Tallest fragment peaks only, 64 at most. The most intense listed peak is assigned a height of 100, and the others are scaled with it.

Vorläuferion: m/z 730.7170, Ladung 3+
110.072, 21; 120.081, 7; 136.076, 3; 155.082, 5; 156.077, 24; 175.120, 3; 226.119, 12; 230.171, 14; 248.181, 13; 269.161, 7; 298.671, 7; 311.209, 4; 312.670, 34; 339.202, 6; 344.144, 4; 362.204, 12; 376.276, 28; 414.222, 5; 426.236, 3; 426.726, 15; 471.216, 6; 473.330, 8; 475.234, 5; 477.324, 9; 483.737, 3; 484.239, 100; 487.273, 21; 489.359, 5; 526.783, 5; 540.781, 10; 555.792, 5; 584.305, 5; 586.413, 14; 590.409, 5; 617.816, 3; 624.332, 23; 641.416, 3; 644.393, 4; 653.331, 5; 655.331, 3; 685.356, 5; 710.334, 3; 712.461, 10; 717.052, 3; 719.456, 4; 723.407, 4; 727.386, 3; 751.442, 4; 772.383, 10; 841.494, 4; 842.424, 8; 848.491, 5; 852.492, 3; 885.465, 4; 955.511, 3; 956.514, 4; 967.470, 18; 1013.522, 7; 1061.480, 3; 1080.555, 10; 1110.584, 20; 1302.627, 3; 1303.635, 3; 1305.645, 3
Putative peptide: [+229.1629]-AADHVEDLPGALSTLSDLH
Confidence: very strong
PTMs: a TMT 6/10/11-plex tag on the N-terminus; Formula: C92[13C]4H153N24[15N]O33; Theoretical neutral mass: 2189.1167 Da; Explained intensity: 69%; Peptide ends: one end was not made by the enzyme
Fragment ions: 156.08 -> y1 | 269.16 -> y2 | 471.22 -> y4 | 584.31 -> y5 | 685.36 -> y6 | 772.38 -> y7 | 885.47 -> y8 | 956.51 -> y9 | 1013.52 -> y10 | 1110.58 -> y11 | 555.79 -> y11^2 | 487.27 -> b3 | 624.33 -> b4 | 312.67 -> b4^2 | 723.41 -> b5 | 362.20 -> b5^2 | 426.73 -> b6^2 | 967.47 -> b7 | 484.24 -> b7^2 | 1080.56 -> b8 | 540.78 -> b8^2 | 617.82 -> b10^2 | 653.33 -> b11^2 | 475.23 -> b7-H2O^2 | 155.08 -> internal PG | 226.12 -> internal PGA | 339.20 -> internal LPGA | 344.14 -> internal VED | 426.24 -> internal PGALS | 110.07 -> imm. H | 230.17 -> cleaved tag

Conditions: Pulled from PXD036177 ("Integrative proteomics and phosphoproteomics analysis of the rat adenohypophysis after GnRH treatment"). Organism: Rattus norvegicus. The sample: material: adenohypophysis; multiplexed conditions: negative control and GnRH (gonadorelin) treated. Digestion enzyme: trypsin. Run on Q Exactive HF, fragmented with HCD.